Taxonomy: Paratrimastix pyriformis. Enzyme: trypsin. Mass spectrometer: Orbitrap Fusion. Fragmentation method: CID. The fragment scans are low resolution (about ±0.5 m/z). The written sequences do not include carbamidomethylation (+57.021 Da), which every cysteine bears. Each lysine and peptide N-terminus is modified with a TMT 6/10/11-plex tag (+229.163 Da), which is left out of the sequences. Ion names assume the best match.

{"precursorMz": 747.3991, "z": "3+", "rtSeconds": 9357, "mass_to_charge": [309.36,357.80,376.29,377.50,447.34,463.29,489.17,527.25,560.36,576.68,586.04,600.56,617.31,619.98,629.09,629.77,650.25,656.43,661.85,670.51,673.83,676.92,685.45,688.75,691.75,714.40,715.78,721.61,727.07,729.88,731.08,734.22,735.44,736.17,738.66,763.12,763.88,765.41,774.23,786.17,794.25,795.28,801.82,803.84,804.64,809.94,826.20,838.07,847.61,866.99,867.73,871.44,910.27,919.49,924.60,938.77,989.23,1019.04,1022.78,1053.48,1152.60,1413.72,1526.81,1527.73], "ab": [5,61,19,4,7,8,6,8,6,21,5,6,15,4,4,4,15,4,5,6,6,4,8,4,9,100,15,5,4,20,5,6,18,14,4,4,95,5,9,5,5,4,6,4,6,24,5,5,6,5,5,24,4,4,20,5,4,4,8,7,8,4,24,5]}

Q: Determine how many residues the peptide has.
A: A total of 15 residues.

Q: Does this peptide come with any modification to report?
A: No reportable modification.

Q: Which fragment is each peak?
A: 376.29 [y1], 463.29 [y2], 617.31 [y4], 309.36 [y4++], 714.40 [y5], 357.80 [y5++], 1053.48 [b6], 527.25 [b6++], 1152.60 [b7], 576.68 [b7++], 650.25 [b8++], 1413.72 [b9], 1526.81 [b10], 763.88 [b10++], 736.17 [y11-H2O++], 1527.73 [b10 13C]

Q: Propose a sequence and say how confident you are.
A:
  FPYDWDVFNLPPGSK (99%)

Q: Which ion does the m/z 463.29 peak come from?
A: m/z 463.29 is y2: the last 2 residues (SK), charge 1+.

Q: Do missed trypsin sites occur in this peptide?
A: Missed cleavages: none.

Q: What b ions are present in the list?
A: b6, b7, b8, b9 and b10.